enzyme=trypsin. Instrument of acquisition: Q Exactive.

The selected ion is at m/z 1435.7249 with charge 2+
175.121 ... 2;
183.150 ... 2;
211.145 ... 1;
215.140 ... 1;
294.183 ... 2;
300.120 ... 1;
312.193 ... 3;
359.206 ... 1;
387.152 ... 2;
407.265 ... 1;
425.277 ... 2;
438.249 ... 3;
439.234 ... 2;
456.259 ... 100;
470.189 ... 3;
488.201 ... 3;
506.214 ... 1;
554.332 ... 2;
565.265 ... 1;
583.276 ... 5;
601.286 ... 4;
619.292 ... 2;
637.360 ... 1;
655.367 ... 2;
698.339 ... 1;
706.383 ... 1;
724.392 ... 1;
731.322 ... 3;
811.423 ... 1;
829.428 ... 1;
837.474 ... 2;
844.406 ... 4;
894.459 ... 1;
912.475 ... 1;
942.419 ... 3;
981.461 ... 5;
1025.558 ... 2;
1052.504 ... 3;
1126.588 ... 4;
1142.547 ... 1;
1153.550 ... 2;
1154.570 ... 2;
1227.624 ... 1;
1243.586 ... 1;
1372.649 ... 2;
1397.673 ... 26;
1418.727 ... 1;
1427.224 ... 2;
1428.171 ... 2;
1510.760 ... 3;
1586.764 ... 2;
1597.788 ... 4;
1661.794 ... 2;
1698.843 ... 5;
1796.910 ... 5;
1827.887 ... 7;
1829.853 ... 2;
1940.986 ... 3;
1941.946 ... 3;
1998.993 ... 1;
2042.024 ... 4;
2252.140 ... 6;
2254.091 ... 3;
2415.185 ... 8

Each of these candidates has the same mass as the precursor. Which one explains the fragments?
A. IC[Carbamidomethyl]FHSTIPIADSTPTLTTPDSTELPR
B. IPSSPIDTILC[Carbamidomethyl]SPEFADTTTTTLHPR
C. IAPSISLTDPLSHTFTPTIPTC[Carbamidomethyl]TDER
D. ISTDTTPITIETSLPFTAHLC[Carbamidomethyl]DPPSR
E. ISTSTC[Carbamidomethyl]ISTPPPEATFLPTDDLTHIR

Answer: D
Per candidate, the matched b and y ions number 2 for A, 5 for B, 1 for C, 21 for D and 1 for E.

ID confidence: 0.99
Ions assigned: {"175.121": "y1 +R", "359.206": "y3 +PS", "456.259": "y4 +P", "731.322": "y6 +C[Carbamidomethyl]D", "844.406": "y7 +L", "981.461": "y8 +H", "1052.504": "y9 +A", "1153.550": "y10 +T", "1397.673": "y12 +PF", "1510.760": "y13 +L", "1597.788": "y14 +S", "1698.843": "y15 +T", "1827.887": "y16 +E", "1940.986": "y17 +I", "2042.024": "y18 +T", "2252.140": "y20 +PI", "1126.588": "y20^2", "1227.624": "y22^2 +TT", "619.292": "b6", "829.428": "b8 +PI", "2415.185": "b22", "438.249": "y4-18", "439.234": "y4-17", "601.286": "b6-18", "698.339": "b7-18", "811.423": "b8-18", "912.475": "b9-18", "1025.558": "b10-18", "1427.224": "precursor-17^2", "183.150": "internal PI-28", "211.145": "internal PI", "215.140": "internal IT", "294.183": "internal TPI-18", "312.193": "internal TPI", "425.277": "internal PITI", "655.367": "internal PITIET"}